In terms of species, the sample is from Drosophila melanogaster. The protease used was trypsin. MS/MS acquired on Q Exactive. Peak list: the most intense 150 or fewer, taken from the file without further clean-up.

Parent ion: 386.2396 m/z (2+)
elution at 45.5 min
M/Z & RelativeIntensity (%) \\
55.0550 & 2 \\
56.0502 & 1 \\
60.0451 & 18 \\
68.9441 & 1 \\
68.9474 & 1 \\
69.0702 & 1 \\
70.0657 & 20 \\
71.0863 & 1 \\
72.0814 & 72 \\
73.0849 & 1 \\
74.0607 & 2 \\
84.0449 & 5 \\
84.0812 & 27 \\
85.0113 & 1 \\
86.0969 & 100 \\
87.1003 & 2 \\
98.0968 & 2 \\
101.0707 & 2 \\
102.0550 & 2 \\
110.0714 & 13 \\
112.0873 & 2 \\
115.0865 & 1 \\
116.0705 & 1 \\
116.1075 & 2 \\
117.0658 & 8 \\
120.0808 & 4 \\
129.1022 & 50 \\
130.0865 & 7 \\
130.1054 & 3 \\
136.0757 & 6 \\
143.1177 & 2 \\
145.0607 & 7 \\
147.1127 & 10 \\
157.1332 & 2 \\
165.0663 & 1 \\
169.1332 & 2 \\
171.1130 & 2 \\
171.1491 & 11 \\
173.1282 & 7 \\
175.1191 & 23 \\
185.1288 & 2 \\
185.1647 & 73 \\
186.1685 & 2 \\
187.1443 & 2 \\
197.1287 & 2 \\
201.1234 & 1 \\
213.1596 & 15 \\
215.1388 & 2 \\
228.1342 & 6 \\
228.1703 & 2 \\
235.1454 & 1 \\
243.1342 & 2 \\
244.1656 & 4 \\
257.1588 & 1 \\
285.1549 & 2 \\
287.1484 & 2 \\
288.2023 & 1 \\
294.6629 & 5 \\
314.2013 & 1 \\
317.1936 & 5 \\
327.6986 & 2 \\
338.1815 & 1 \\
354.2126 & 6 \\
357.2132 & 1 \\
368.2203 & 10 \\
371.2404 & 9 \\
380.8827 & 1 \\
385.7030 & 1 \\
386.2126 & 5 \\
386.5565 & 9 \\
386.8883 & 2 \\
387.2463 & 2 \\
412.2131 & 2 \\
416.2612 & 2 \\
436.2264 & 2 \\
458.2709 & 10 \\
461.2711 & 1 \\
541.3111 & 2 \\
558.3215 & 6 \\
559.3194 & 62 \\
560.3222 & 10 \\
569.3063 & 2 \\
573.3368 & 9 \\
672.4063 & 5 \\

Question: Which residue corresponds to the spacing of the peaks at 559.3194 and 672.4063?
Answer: The step is 113.0869; leucine or isoleucine (L/I) has residue mass 113.0841 and matches it.

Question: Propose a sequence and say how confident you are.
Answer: VITSPVR
Certainty: confident, 98%

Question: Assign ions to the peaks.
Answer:
m/z 175.1191: y1+
m/z 371.2404: y3+
m/z 458.2709: y4+
m/z 559.3194: y5+
m/z 672.4063: y6+
m/z 213.1596: b2+
m/z 257.1588: y2-NH3+
m/z 354.2126: y3-NH3+
m/z 541.3111: y5-H2O+
m/z 327.6986: y6-H2O++
m/z 185.1647: a2+
m/z 169.1332: int. PV-CO
m/z 187.1443: int. IT-CO
m/z 197.1287: int. PV
m/z 215.1388: int. IT
m/z 60.0451: imm S
m/z 70.0657: imm P
m/z 72.0814: imm V
m/z 74.0607: imm T
m/z 86.0969: imm L/I
m/z 112.0873: imm R-NH3
m/z 73.0849: imm V iso1
m/z 87.1003: imm L/I iso1
m/z 186.1685: a2+ iso1
m/z 560.3222: y5+ iso1

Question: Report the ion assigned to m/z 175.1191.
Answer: m/z 175.1191 is y1+: the last residue (R), charge 1+.